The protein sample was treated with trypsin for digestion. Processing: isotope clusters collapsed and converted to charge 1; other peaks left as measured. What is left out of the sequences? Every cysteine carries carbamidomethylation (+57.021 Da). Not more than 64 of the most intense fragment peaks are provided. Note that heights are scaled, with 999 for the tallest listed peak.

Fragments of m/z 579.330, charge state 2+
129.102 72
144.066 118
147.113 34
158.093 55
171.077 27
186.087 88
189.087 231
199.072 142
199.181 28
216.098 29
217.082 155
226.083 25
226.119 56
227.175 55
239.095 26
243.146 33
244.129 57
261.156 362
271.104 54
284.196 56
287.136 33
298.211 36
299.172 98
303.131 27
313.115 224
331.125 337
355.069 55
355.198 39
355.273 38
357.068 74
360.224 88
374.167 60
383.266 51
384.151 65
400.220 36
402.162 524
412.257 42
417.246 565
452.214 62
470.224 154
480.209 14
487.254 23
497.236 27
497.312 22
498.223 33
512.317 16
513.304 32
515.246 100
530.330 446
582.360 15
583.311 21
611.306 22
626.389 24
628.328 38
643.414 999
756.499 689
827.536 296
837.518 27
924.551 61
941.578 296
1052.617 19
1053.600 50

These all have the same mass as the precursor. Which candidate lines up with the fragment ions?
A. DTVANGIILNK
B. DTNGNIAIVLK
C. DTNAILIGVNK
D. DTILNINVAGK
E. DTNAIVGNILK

It's C: DTNAILIGVNK. In terms of matched b and y ions, the counts are 4 for A, 5 for B, 14 for C, 3 for D and 9 for E.

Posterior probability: 99%
Interpreted peaks:
129.10	y1-H2O
147.11	y1
158.09	int(NA-CO)
186.09	int(NA)
189.09	a2
199.07	b2-H2O
199.18	int(IL-CO)
216.10	int(TN)
217.08	b2
227.18	int(IL)
243.15	y2-H2O
244.13	y2-NH3
261.16	y2
284.20	int(LIG)
287.14	int(TNA)
298.21	int(AIL)
299.17	int(NAI)
303.13	a3
313.12	b3-H2O
331.13	b3
360.22	y3
374.17	a4
383.27	int(LIGV)
384.15	b4-H2O
400.22	y4-NH3
402.16	b4
412.26	int(NAIL)
417.25	y4
487.25	a5
497.24	b5-H2O
498.22	b5-NH3
513.30	y5-NH3
515.25	b5
530.33	y5
611.31	b6-NH3
626.39	y6-NH3
628.33	b6
643.41	y6
756.50	y7
827.54	y8
924.55	y9-NH3
941.58	y9